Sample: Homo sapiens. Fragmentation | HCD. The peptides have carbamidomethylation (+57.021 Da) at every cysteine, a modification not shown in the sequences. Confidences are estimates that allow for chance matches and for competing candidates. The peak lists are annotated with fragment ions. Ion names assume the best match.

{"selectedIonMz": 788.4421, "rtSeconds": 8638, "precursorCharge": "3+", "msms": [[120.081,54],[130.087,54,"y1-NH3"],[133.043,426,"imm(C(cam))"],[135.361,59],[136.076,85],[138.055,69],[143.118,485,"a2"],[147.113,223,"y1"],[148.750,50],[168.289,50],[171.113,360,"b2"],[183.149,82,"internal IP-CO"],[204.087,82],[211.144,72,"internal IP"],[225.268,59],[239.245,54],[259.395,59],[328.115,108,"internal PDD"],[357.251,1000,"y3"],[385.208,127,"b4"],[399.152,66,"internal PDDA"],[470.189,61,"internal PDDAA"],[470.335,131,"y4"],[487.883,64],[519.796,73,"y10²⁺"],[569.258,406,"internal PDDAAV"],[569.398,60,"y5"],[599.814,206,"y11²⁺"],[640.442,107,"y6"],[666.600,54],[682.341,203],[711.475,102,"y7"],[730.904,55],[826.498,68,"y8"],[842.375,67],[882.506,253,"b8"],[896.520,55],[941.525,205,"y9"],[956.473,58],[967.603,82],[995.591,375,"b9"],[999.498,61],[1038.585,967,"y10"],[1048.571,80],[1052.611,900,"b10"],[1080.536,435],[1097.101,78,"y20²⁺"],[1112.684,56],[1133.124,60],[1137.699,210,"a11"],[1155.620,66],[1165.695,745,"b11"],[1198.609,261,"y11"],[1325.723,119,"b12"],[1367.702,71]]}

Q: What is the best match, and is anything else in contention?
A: AVVDVIRELGICPDDAAVIPIK
Estimated probability: 99%

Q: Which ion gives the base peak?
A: m/z 357.251 is assigned as y3, that is, the last 3 residues (PIK), charge 1+.

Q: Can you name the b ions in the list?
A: b2, b4, b8, b9, b10, b11 and b12.

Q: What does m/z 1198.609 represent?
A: The identity of the m/z 1198.609 peak is y11: the last 11 residues (CPDDAAVIPIK), charge 1+.